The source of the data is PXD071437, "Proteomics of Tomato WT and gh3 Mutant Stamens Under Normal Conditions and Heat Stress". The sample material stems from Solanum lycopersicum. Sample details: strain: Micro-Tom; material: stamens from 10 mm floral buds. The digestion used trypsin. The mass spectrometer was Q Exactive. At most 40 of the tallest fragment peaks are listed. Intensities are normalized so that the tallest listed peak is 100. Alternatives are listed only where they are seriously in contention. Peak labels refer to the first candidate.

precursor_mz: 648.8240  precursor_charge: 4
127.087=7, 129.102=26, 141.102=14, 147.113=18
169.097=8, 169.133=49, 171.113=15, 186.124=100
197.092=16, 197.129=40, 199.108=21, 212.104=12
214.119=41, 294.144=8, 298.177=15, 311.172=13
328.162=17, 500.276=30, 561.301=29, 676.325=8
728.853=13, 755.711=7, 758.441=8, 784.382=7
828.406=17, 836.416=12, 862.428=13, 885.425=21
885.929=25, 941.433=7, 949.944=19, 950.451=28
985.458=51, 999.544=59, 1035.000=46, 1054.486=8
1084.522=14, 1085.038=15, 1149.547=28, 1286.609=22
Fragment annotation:
147.113  y(1)
561.301  y(4)
676.325  y(5)
862.428  y(7)
1149.547  y(10)
1286.609  y(11)
728.853  y(13) 2+
828.406  y(15) 2+
885.425  y(16) 2+
949.944  y(17) 2+
985.458  y(18) 2+
1035.000  y(19) 2+
1084.522  y(20) 2+
755.711  y(21) 3+
214.119  b(2)
328.162  b(3)
129.102  y(1)-H2O
784.382  y(14)-NH3 2+
941.433  y(17)-NH3 2+
197.092  b(2)-NH3
950.451  b(19)-NH3 2+
186.124  a(2)
169.133  int. PV-CO
171.113  int. VA
197.129  int. PV
212.104  int. NP
311.172  int. VNP
885.929  y(16) 2+ 13C
Ranked matches: {"NVNPVVAENAQGLHGTESVDEREK": 0.99}
Mods: none
Formula: C107H174N34O41
Monoisotopic mass: 2591.2576 Da
Precursor mass error: +3.6 ppm
Backbone bonds with an ion: 15 of 23
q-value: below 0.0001
From protein: Methyltransferase PMT27 (A0A3Q7F9C1)
Species: Solanum lycopersicum
Residues the ladder does not order: N1-V2, A10-Q11, G12-L13, G15-E17, S18-V19, E21-E23